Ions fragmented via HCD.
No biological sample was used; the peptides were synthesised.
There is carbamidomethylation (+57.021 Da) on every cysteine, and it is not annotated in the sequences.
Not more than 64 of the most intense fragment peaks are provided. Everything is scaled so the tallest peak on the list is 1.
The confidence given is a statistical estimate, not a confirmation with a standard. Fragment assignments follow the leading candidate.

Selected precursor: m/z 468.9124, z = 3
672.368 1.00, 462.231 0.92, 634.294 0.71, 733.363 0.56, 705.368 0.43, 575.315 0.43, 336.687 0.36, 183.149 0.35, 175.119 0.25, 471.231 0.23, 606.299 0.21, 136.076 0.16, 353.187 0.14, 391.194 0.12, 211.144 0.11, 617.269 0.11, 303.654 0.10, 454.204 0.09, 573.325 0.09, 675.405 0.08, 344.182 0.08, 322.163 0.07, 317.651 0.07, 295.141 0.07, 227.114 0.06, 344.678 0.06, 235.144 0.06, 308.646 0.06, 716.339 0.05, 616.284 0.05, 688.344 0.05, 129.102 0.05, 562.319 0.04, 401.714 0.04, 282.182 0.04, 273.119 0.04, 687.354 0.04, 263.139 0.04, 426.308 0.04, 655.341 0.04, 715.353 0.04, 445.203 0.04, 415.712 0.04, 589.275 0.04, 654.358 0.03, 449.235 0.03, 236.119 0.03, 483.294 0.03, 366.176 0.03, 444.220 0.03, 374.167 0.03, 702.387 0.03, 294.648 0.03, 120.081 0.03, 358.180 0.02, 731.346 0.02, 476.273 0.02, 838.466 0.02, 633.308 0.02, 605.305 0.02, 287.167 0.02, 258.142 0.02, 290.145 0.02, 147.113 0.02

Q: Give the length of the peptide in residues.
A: Its length is 12 residues.

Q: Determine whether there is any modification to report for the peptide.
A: None.

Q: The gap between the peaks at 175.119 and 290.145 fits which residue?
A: The gap equals 115.026 and corresponds to aspartate (D), which has a residue mass of 115.027.

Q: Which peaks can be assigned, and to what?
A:
mz,ion
175.119,y_1 +R
290.145,y_2 +D
391.194,y_3 +T
462.231,y_4 +A
575.315,y_5 +I
672.368,y_6 +P
336.687,y_6^2+
471.231,b_4
236.119,b_4^2+
634.294,b_5 +Y
317.651,b_5^2+
733.363,b_6 +V
415.712,b_7^2+ +P
273.119,y_2-NH3
374.167,y_3-NH3
444.220,y_4-H2O
445.203,y_4-NH3
654.358,y_6-H2O
655.341,y_6-NH3
454.204,b_4-NH3
227.114,b_4-H2O^2+
616.284,b_5-H2O
617.269,b_5-NH3
308.646,b_5-H2O^2+
715.353,b_6-H2O
716.339,b_6-NH3
358.180,b_6-H2O^2+
606.299,a_5
705.368,a_6
183.149,PI-CO internal
211.144,PI internal
235.144,YV-CO internal
263.139,YV internal
282.182,PIA internal
136.076,immonium Y

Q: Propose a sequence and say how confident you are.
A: QARDYVPIATDR
Conf.: confident

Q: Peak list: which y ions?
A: y1, y2, y3, y4, y5 and y6.

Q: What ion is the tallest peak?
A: Identity of m/z 672.368: y_6 - the last 6 residues (PIATDR), charge 1+.

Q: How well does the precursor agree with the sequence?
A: The theoretical m/z is 468.9125, which gives an error of -0.3 ppm.

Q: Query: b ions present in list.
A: b4, b5, b6 and b7.